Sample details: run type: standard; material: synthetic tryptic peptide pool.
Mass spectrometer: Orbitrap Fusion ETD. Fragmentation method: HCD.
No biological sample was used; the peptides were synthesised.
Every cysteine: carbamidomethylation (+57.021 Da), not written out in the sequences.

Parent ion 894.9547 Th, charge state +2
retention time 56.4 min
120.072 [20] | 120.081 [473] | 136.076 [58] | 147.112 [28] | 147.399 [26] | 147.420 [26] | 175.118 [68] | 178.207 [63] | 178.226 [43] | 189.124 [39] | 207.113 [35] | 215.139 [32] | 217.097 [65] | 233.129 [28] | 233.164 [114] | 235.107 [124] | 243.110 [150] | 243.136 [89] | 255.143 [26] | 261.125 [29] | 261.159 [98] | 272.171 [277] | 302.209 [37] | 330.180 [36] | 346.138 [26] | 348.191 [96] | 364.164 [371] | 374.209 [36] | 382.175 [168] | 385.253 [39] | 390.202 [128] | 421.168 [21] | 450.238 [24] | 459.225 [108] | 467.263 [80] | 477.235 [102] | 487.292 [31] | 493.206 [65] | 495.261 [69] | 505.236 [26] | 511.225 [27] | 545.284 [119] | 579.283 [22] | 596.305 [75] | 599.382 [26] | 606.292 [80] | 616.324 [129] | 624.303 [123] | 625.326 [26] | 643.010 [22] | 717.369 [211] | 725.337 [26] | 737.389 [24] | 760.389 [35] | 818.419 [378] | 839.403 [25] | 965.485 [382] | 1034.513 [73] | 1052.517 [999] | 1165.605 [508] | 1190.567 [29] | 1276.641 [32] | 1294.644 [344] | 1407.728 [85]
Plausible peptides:
#1 FSFLEISFTTACIPR (prob. 99%)
PTMs: only the fixed ones | Formula: C83H125N19O23S | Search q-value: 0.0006 | Precursor neutral mass: 1787.895 Da | Order not fixed by the main ion series: F1-S2
Ions assigned: Imm-F at 120.08; y1 at 175.12; a2 at 207.11; int LE-CO at 215.14; b2-H2O at 217.10; int FL-CO at 233.16; b2 at 235.11; int LE at 243.14; y2-NH3 at 255.14; int FL at 261.16; y2 at 272.17; int SFL-H2O at 330.18; int SFL at 348.19; b3-H2O at 364.16; b3 at 382.18; y3 at 385.25; int FLE at 390.20; a4 at 467.26; int SFLE at 477.24; b4 at 495.26; y4 at 545.28; a5 at 596.31; b5-H2O at 606.29; y5 at 616.32; b5 at 624.30; y6 at 717.37; b6 at 737.39; y7 at 818.42; y8 at 965.49; y9-H2O at 1034.51; y9 at 1052.52; y10 at 1165.61; y11-H2O at 1276.64; y11 at 1294.64; y12 at 1407.73